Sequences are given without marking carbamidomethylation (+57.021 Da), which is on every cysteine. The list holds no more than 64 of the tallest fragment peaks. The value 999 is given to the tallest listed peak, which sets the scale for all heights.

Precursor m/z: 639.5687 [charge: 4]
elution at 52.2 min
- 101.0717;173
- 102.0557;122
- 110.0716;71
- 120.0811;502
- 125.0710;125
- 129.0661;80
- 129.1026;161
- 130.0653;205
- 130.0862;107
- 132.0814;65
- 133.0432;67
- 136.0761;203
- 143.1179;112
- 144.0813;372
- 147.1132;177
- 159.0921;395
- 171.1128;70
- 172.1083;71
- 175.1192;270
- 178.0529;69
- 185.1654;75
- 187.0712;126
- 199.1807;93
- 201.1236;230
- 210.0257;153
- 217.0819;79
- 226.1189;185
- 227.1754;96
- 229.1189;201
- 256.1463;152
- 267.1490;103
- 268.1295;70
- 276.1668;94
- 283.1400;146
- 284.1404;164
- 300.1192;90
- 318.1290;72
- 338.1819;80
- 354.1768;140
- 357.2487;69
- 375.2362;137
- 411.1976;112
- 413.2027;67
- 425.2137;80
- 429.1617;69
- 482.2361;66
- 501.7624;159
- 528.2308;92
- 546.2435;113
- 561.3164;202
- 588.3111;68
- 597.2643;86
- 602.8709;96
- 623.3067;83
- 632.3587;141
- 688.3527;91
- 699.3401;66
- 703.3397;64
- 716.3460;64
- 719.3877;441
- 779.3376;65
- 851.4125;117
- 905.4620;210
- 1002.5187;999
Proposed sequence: VETDTIGAGEGPQQAVPWSAWVTR
Chance of being right: 0.90
Alternatives: none found
Modified residues: none; Precursor mass error: +0.2 ppm; Share of listed intensity explained: 50%; Species: Homo sapiens; Order taken from the database: V1-E2, T3-T5, I6-G7, A8-V16
Labelled peaks:
- 101.0717;173 imm Q
- 102.0557;122 imm E
- 110.0716;71 ?
- 120.0811;502 ?
- 125.0710;125 ?
- 129.0661;80 ?
- 129.1026;161 ?
- 130.0653;205 ?
- 130.0862;107 ?
- 132.0814;65 ?
- 133.0432;67 ?
- 136.0761;203 ?
- 143.1179;112 ?
- 144.0813;372 ?
- 147.1132;177 ?
- 159.0921;395 imm W
- 171.1128;70 ?
- 172.1083;71 ?
- 175.1192;270 y1
- 178.0529;69 ?
- 185.1654;75 ?
- 187.0712;126 ?
- 199.1807;93 ?
- 201.1236;230 a2
- 210.0257;153 ?
- 217.0819;79 ?
- 226.1189;185 ?
- 227.1754;96 ?
- 229.1189;201 b2
- 256.1463;152 ?
- 267.1490;103 ?
- 268.1295;70 ?
- 276.1668;94 y2
- 283.1400;146 internal GPQ
- 284.1404;164 ?
- 300.1192;90 internal TDT-H2O
- 318.1290;72 internal TDT
- 338.1819;80 ?
- 354.1768;140 internal PQQ
- 357.2487;69 ?
- 375.2362;137 y3
- 411.1976;112 internal GPQQ
- 413.2027;67 ?
- 425.2137;80 internal PQQA
- 429.1617;69 ?
- 482.2361;66 ?
- 501.7624;159 y8^2+
- 528.2308;92 b5-H2O
- 546.2435;113 b5
- 561.3164;202 y4
- 588.3111;68 ?
- 597.2643;86 ?
- 602.8709;96 ?
- 623.3067;83 ?
- 632.3587;141 y5
- 688.3527;91 a7
- 699.3401;66 ?
- 703.3397;64 ?
- 716.3460;64 b7
- 719.3877;441 y6
- 779.3376;65 ?
- 851.4125;117 ?
- 905.4620;210 y7
- 1002.5187;999 y8

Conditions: Sample source (organism): Homo sapiens. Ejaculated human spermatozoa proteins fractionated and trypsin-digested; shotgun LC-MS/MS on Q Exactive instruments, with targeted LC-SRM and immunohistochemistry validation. Experimental condition: material: ejaculated spermatozoa. Enzyme: trypsin. For these spectra the fragmentation method was HCD.